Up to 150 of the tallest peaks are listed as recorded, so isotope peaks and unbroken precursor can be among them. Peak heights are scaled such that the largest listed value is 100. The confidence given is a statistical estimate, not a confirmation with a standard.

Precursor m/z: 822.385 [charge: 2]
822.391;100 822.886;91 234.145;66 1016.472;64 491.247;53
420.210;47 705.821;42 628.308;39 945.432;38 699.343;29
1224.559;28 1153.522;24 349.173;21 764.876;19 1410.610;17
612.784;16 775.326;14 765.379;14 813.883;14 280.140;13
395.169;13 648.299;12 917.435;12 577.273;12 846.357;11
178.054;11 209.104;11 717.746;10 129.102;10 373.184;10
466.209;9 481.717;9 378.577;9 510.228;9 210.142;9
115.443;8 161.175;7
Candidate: DTRDSAEAVAHAADSK
Probability correct: 99%
PTMs: none
Share of listed intensity explained: 91%
Backbone bonds with an ion: 10 of 15
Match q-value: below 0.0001
Annotation:
ion	m/z
prec^2	822.39
prec^2 M+1	822.89
y2	234.15
b10	1016.47
y5	491.25
y4	420.21
b14^2	705.82
y6	628.31
b9	945.43
y7	699.34
b12	1224.56
b11	1153.52
y3	349.17
y15^2	764.88
b14	1410.61
b12^2	612.78
b7	775.33
y15^2 M+1	765.38
prec-NH3^2	813.88
internal AHA	280.14
internal HAAD	395.17
b13^2	648.30
a9	917.44
b11^2	577.27
b8	846.36
internal AH	209.10
y1-H2O	129.10
b3	373.18

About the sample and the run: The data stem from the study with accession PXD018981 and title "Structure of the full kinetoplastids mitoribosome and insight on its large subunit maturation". Species in the dataset: Leishmania tarentolae and Trypanosoma cruzi cruzi. Peptides were generated by digestion with trypsin. Note that the data were acquired on Q Exactive with HCD fragmentation.